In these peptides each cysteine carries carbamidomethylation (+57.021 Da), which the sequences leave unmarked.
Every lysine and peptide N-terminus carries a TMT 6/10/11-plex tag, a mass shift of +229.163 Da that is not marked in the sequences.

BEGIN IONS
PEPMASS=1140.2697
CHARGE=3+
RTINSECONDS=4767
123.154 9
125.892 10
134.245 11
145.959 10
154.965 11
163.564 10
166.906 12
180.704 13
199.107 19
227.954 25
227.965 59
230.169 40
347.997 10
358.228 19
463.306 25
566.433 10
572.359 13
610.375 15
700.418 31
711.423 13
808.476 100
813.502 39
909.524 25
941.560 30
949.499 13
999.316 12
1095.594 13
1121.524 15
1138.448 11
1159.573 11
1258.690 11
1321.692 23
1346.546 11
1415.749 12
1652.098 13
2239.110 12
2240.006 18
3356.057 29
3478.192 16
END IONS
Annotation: int TP (199.107), tag ion (230.169), b1 (358.228), y2 (463.306), b3 (572.359), y3 (610.375), b4 (700.418), y4 (711.423), y5 (808.476), b5 (813.502), y6 (909.524), b6 (941.560), y7 (1095.594), y9 (1321.692)
Suggested sequence: QLTQLQTNEELGLQASNPEWTPTFSK (90%)
Mods: only the fixed ones | Chemical formula: C146[13C]8H242N36[15N]2O49 | Monoisotopic mass: 3417.7822 Da | Source protein: Pericentrin-like protein, isoform F (Plp, Q400N2) | Taxon: Drosophila melanogaster | Measured neutral mass: 3417.787 Da | Residues whose order the peaks leave open: L2-T3, T7-N17, P18-E19, S25-K26

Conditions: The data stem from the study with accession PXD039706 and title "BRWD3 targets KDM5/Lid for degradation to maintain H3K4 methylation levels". Material from Drosophila melanogaster was analysed. The sample: material: embryos; time: 18-24 h after egg laying; extract: anti-HA immunoprecipitation; mixed conditions: BRWD3-HA IP and Oregon-R control IP, 3 replicates each. Protein cleavage by trypsin. How were the spectra acquired? On Orbitrap Fusion, using HCD.